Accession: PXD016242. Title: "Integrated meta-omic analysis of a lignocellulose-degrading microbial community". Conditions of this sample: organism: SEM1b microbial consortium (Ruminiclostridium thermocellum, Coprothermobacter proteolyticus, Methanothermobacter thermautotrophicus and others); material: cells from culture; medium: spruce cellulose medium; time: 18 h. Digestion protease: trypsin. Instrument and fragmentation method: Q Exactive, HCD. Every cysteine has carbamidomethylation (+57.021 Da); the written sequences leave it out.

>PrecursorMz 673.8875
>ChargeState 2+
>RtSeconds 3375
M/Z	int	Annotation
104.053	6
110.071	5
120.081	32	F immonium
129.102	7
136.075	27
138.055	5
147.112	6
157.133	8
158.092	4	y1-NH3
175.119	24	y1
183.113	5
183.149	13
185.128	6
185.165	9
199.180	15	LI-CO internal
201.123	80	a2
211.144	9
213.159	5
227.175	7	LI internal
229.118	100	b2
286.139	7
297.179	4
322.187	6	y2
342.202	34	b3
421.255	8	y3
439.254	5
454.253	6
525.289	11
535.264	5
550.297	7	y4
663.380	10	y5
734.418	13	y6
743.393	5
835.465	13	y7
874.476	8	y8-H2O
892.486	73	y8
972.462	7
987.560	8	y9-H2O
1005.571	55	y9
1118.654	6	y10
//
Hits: {"DLILGTALEVFR": "very high, 99%"}
PTMs: none | Molecular formula: C62H103N15O18 | Theoretical neutral mass: 1345.7606 Da | Matched intensity: 76% | Protein match: TetR family transcriptional regulator (COPRO5265_1384, B5Y606) | Position in protein: 9-20 | Taxon: Coprothermobacter proteolyticus | Observed mass: 1345.760 Da | Residues whose order the peaks leave open: D1-L2
Probably co-isolated: LAPLLDYFINDAFAAAHR, 3+, precursor 673.35. Ions: b2 185.13, y4 454.25, y5 525.29, y7 743.39, y9 972.46